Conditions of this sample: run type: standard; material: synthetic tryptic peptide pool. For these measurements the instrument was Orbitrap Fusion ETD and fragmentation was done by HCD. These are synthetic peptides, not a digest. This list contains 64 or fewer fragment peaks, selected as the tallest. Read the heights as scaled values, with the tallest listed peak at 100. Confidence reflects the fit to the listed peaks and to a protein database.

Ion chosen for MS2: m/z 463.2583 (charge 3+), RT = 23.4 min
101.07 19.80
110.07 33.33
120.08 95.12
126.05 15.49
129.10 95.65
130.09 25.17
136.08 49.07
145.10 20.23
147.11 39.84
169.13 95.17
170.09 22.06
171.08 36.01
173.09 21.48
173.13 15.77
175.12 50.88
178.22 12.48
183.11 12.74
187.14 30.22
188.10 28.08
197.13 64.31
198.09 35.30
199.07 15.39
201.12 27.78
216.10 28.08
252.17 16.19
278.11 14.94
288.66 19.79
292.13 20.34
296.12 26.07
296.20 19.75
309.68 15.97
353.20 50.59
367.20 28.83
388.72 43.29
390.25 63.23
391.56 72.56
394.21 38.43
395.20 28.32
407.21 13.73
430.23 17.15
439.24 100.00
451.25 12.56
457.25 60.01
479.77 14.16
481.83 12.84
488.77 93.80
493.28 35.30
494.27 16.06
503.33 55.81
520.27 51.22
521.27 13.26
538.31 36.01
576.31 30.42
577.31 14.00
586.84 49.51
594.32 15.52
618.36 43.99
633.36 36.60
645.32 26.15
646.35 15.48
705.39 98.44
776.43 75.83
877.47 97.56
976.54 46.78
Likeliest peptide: SQPVVTASDISKR
Confidence in the match: 0.98
Competing matches: n/a
PTMs: none | Calculated mass: 1386.7467 Da | Intensity explained: 68% | Specificity: one end was not made by the enzyme
Ion assignments:
101.07 19.80 [Q immonium]
110.07 33.33 [?]
120.08 95.12 [?]
126.05 15.49 [?]
129.10 95.65 [?]
130.09 25.17 [?]
136.08 49.07 [?]
145.10 20.23 [internal-TA-CO]
147.11 39.84 [?]
169.13 95.17 [internal-PV-CO]
170.09 22.06 [?]
171.08 36.01 [?]
173.09 21.48 [internal-TA]
173.13 15.77 [internal-VT-CO]
175.12 50.88 [y1]
178.22 12.48 [?]
183.11 12.74 [internal-VT-H2O]
187.14 30.22 [?]
188.10 28.08 [a2]
197.13 64.31 [internal-PV]
198.09 35.30 [b2-H2O]
199.07 15.39 [b2-NH3]
201.12 27.78 [internal-VT]
216.10 28.08 [b2]
252.17 16.19 [y4 2+]
278.11 14.94 [?]
288.66 19.79 [?]
292.13 20.34 [?]
296.12 26.07 [b3-NH3]
296.20 19.75 [internal-PVV]
309.68 15.97 [y5 2+]
353.20 50.59 [y6 2+]
367.20 28.83 [?]
388.72 43.29 [y7 2+]
390.25 63.23 [y3]
391.56 72.56 [y11 3+]
394.21 38.43 [b4-H2O]
395.20 28.32 [b4-NH3]
407.21 13.73 [?]
430.23 17.15 [y8-H2O 2+]
439.24 100.00 [y8 2+]
451.25 12.56 [?]
457.25 60.01 [precursor-H2O 3+]
479.77 14.16 [y9-H2O 2+]
481.83 12.84 [?]
488.77 93.80 [y9 2+]
493.28 35.30 [b5-H2O]
494.27 16.06 [?]
503.33 55.81 [y4]
520.27 51.22 [?]
521.27 13.26 [?]
538.31 36.01 [y10 2+]
576.31 30.42 [?]
577.31 14.00 [?]
586.84 49.51 [y11 2+]
594.32 15.52 [b6-H2O]
618.36 43.99 [y5]
633.36 36.60 [?]
645.32 26.15 [?]
646.35 15.48 [?]
705.39 98.44 [y6]
776.43 75.83 [y7]
877.47 97.56 [y8]
976.54 46.78 [y9]